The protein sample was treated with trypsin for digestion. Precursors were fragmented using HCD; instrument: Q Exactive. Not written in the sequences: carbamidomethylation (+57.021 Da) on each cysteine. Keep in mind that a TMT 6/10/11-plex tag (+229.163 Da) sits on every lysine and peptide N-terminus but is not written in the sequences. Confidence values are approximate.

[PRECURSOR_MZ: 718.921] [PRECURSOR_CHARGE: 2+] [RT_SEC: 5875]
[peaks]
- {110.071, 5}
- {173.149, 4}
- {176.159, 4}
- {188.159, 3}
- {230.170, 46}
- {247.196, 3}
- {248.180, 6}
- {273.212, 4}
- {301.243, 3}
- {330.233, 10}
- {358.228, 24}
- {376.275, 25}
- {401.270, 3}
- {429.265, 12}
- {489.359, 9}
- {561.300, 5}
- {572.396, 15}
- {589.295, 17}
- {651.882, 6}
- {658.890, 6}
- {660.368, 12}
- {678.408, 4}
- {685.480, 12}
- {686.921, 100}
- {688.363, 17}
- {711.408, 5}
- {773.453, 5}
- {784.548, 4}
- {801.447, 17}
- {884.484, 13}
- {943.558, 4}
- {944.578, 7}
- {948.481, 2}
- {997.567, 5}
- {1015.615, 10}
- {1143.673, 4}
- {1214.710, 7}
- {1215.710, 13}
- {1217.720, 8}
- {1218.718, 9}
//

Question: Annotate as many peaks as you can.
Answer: y(1)+ (376.275); y(2)+ (489.359); b(1)+ (358.228); b(2)+ (429.265); b(3)+ (589.295); b(4)+ (688.363); b(5)+ (801.447); b(6)+ (948.481); y(3)-CH4SO+ (572.396); y(4)-CH4SO+ (685.480); y(5)-CH4SO+ (784.548); y(6)-CH4SO+ (944.578); y(7)-CH4SO+ (1015.615); b(6)-CH4SO+ (884.484); b(7)-CH4SO+ (997.567); a(1)+ (330.233); a(2)+ (401.270); a(3)+ (561.300); a(4)+ (660.368); a(5)+ (773.453); precursor-CH4SO++ (686.921); tag ion (230.170)

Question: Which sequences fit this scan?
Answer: QACVLM(ox)IK
Chance of being right: 0.99
Close rivals: none found